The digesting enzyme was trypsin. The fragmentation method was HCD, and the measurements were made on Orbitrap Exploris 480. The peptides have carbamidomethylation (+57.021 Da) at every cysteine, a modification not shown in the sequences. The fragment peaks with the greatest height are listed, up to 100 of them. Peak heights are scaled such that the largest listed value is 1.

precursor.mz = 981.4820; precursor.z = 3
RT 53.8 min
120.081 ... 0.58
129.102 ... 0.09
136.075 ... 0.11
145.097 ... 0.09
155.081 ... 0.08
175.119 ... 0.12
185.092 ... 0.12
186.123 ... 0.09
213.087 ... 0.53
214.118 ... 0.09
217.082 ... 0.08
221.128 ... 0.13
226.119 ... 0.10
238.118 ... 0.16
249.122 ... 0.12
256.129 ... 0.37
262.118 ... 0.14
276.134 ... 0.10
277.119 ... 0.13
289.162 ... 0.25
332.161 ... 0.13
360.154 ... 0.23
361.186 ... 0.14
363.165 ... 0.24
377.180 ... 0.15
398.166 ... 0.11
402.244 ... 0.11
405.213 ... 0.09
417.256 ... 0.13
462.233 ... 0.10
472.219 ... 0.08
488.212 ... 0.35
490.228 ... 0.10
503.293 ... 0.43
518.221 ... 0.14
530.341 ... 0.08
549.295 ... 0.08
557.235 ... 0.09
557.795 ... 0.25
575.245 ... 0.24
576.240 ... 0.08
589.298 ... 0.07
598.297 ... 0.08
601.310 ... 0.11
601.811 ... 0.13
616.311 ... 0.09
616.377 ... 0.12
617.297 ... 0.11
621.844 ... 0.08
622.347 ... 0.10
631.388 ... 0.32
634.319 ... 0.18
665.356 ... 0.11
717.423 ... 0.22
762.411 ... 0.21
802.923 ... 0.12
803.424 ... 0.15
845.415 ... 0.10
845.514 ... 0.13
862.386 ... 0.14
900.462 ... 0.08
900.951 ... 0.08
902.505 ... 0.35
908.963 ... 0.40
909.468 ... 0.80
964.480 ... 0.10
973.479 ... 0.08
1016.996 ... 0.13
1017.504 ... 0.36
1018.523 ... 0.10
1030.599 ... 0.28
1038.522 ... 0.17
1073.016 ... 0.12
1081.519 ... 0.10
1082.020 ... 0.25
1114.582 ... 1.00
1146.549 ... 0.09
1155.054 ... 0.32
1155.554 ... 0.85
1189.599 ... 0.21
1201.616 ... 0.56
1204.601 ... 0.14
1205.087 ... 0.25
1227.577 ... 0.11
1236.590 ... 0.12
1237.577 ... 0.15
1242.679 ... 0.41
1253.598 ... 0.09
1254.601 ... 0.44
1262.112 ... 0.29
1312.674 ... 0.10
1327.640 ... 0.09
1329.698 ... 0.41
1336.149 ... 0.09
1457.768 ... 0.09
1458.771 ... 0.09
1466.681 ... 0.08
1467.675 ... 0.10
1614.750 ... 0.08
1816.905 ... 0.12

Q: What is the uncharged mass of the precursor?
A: 2941.424 Da, where the mass equals 3 times (m/z − 1.00728).

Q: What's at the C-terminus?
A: Lysine, written K.

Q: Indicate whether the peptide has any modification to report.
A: Reportable modification: yes; deamidation on Q10 and deamidation on N17.

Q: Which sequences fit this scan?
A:
#1 ATTFNVFESQ[Deamidated]PDFQSPN[Deamidated]GQTITINRK, 0.90

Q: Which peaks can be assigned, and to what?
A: imm F at 120.081, y_1-H2O at 129.102, a_2 at 145.097, b_2-H2O at 155.081, b_3-H2O at 256.129, int PDF at 360.154, int FNV at 361.186, int TFN at 363.165, int PN[Deamidated]GQ at 398.166, y_3 at 417.256, int TFNV at 462.233, int PDFQ at 488.212, int NVFE at 490.228, b_5-NH3 at 518.221, y_4 at 530.341, int PDFQS at 575.245, b_6-H2O at 616.311, b_6-NH3 at 617.297, y_11++ at 621.844, y_11++ isotope at 622.347, y_5 at 631.388, b_6 at 634.319, y_12++ at 665.356, y_14++ at 802.923, y_14++ isotope at 803.424, y_7 at 845.514, y_16++ at 908.963, y_16++ isotope at 909.468, y_17-H2O++ at 964.480, y_17++ at 973.479, y_18++ at 1016.996, y_9 at 1030.599, y_19-NH3++ at 1073.016, y_19++ at 1081.519, y_19++ isotope at 1082.020, y_20-NH3++ at 1146.549, y_20++ at 1155.054, y_20++ isotope at 1155.554, y_11 at 1242.679, y_12-NH3 at 1312.674, y_12 at 1329.698, y_13 at 1457.768, y_13 isotope at 1458.771, y_16 at 1816.905

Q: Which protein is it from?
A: Cupin type-1 domain-containing protein (HID58_030178, A0ABQ8CF69, Brassica napus), residues 280 to 305 (not unique: other genes encoding it, 1).

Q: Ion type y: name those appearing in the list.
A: y3, y4, y5, y7, y9, y11, y12, y13, y14, y16, y17, y18, y19 and y20.